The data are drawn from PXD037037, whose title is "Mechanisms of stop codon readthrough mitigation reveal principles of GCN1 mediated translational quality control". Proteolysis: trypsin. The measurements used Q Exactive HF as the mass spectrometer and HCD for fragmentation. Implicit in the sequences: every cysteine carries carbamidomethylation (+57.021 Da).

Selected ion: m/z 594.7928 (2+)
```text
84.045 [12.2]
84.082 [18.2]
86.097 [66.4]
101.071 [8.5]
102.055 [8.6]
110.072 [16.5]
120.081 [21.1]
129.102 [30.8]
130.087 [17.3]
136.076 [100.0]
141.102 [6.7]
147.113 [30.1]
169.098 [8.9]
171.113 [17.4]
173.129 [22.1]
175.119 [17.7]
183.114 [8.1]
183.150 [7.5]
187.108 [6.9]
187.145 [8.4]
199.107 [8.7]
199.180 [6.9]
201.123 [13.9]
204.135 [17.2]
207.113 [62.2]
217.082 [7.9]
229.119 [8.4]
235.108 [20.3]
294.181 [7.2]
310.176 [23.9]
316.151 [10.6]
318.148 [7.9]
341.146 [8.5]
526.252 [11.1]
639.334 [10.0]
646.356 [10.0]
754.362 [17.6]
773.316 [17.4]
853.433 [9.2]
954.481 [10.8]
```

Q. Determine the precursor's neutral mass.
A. M = (m/z − 1.00728) × 2 = 1187.571 Da.

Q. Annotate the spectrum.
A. 147.113 = y(1); 310.176 = y(2); 526.252 = y(4); 639.334 = y(5); 754.362 = y(6); 853.433 = y(7); 954.481 = y(8); 235.108 = b(2); 129.102 = y(1)-H2O; 130.087 = y(1)-NH3; 318.148 = b(3)-H2O; 207.113 = a(2); 173.129 = int. TV-CO; 183.114 = int. TV-H2O; 201.123 = int. TV; 217.082 = int. SE; 229.119 = int. DL; 316.151 = int. TVD; 84.045 = E-H2O immonium; 84.082 = K-NH3 immonium; 86.097 = L/I immonium; 102.055 = E immonium; 136.076 = Y immonium

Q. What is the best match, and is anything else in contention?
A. AYTVDLSEYK, probability 99%

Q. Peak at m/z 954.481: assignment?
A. It is y(8) at m/z 954.481: the last 8 residues (TVDLSEYK), charge 1+.

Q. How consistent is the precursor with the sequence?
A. The theoretical m/z is 594.7928, which gives an error of 0.0 ppm.

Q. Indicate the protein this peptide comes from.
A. Protein dhs-3 (dhs-3, A5JYX5, Caenorhabditis elegans), residues 94 to 103.